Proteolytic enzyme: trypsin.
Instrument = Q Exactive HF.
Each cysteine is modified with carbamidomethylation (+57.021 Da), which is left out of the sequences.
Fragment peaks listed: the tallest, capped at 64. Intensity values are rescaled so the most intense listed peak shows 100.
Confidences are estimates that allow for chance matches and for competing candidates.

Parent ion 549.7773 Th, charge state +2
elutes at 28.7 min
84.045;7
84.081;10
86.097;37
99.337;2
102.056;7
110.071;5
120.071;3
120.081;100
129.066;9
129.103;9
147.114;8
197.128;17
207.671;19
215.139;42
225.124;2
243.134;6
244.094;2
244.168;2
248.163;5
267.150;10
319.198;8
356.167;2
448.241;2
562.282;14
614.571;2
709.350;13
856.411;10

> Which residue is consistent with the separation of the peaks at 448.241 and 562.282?
The residue mass of asparagine (N) is 114.043, which matches the gap of 114.041.

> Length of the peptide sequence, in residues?
Residues: 9.

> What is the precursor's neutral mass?
A neutral mass of 1097.540 Da follows from (m/z − 1.00728) × 2.

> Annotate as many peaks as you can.
imm(E-H2O) = 84.045 | imm(K-NH3) = 84.081 | imm(L/I) = 86.097 | a1 = 102.056 | imm(F) = 120.081 | y1-H2O = 129.103 | y1 = 147.114 | a2 = 215.139 | b2-H2O = 225.124 | b2 = 243.134 | NE internal = 244.094 | y2 = 248.163 | y3 = 319.198 | y4 = 448.241 | y5 = 562.282 | y6 = 709.350 | y7 = 856.411

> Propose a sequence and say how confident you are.
EIFFNEATK
Probability correct: 0.99

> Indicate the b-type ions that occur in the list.
b2.

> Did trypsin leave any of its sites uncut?
No, none.